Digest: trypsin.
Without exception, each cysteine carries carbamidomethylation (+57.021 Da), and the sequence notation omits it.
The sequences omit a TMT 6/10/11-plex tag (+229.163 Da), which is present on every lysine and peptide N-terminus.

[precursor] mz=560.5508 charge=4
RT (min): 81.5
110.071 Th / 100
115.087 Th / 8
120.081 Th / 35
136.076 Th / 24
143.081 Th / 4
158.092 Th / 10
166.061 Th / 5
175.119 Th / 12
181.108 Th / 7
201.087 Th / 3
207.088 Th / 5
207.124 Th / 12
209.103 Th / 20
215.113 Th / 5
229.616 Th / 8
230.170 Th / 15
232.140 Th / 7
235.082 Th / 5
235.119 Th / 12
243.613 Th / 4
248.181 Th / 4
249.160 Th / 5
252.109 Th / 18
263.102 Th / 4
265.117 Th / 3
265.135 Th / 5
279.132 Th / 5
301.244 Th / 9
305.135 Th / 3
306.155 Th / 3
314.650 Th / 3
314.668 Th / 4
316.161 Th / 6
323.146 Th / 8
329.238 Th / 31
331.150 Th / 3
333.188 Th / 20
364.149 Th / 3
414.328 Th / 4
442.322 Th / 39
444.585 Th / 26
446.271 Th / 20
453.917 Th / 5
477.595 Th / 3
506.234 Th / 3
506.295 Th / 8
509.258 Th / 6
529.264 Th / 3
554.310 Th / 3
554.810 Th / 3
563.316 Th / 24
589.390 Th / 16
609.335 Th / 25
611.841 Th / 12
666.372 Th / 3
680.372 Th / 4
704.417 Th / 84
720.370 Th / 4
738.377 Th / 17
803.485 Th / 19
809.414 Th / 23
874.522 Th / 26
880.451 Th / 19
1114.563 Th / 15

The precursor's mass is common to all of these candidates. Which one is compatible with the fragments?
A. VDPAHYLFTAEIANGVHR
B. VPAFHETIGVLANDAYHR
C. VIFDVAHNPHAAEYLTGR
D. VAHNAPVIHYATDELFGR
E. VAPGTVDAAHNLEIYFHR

C (VIFDVAHNPHAAEYLTGR). How many b and y ions does each candidate match? 2 for A, 3 for B, 22 for C, 5 for D and 2 for E.

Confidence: 99%
Fragment assignments: 110.071 -> imm H; 704.417 -> b(4); 442.322 -> b(2); 120.081 -> imm F; 329.238 -> b(1); 874.522 -> b(6); 609.335 -> y(5); 136.076 -> imm Y; 563.316 -> b(8)²⁺; 809.414 -> y(7); 333.188 -> y(3); 209.103 -> internal AH; 446.271 -> y(4); 803.485 -> b(5); 880.451 -> y(8); 252.109 -> internal HN; 738.377 -> y(6); 589.390 -> b(3); 230.170 -> cleaved tag; 1114.563 -> y(10); 207.124 -> internal PH-CO; 611.841 -> b(9)²⁺; 175.119 -> y(1); 235.119 -> internal PH; 158.092 -> y(1)-NH3; 301.244 -> a(1); 323.146 -> internal AHN; 506.295 -> b(7)²⁺; 115.087 -> internal AA-CO; 232.140 -> y(2); 181.108 -> internal AH-CO; 509.258 -> y(9)²⁺; 316.161 -> y(3)-NH3; 453.917 -> b(10)³⁺; 215.113 -> y(2)-NH3; 263.102 -> internal FD; 720.370 -> y(6)-H2O; 143.081 -> internal AA; 680.372 -> b(10)²⁺; 414.328 -> a(2); 306.155 -> internal PHA; 554.810 -> b(8)-H2O²⁺+i; 201.087 -> internal AE; 364.149 -> internal AEY; 477.595 -> b(11)³⁺; 554.310 -> b(8)-H2O²⁺; 506.234 -> internal PHAAE